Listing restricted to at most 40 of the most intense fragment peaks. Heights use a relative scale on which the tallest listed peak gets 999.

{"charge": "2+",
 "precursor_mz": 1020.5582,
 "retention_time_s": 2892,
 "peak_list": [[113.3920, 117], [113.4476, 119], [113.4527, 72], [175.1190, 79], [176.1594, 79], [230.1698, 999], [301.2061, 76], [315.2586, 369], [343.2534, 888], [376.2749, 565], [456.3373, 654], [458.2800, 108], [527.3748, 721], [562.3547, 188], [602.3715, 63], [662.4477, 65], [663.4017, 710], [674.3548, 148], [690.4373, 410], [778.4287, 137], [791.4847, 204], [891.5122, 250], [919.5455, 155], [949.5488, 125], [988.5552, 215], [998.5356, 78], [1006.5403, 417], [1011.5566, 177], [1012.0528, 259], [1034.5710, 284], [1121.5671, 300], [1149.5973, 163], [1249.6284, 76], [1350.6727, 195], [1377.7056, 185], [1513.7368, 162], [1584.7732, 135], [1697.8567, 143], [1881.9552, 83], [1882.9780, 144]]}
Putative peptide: [TMT6plex]-ILAYTQN[Deamidated]DIDTWK[TMT6plex]
Posterior probability: 99%
Competing matches: nothing close
Formula: C88[13C]8H148N18[15N]2O28
Monoisotopic mass: 2039.0981 Da
Error: +1.8 ppm
Bond coverage: 12 of 12
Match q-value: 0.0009
Protein: Phenylacetate-coenzyme A ligase (DQK91_03350, A0A6P1ZJE3)
Residues: 100-112
Organism: Oceanidesulfovibrio marinus
Residues the ladder does not order: none
Peak annotations: y1 376.2749 | y2 562.3547 | y3 663.4017 | y4 778.4287 | y5 891.5122 | y6 1006.5403 | y7 1121.5671 | y8 1249.6284 | y9 1350.6727 | y10 1513.7368 | y11 1584.7732 | y12 1697.8567 | b1 343.2534 | b2 456.3373 | b3 527.3748 | b4 690.4373 | b5 791.4847 | b6 919.5455 | b7 1034.5710 | b8 1149.5973 | b10 1377.7056 | a1 315.2586 | a4 662.4477 | p-H2O^2 1011.5566 | intact tag 230.1698 | p-H2O^2 M+1 1012.0528

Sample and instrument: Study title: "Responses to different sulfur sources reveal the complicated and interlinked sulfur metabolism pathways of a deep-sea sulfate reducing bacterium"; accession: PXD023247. Species: Oceanidesulfovibrio marinus. Sample conditions: run type: fraction series; strain: CS1; material: cells. Digestion of the proteins employed trypsin. Fragmentation was carried out by HCD, with Q Exactive Plus as the instrument.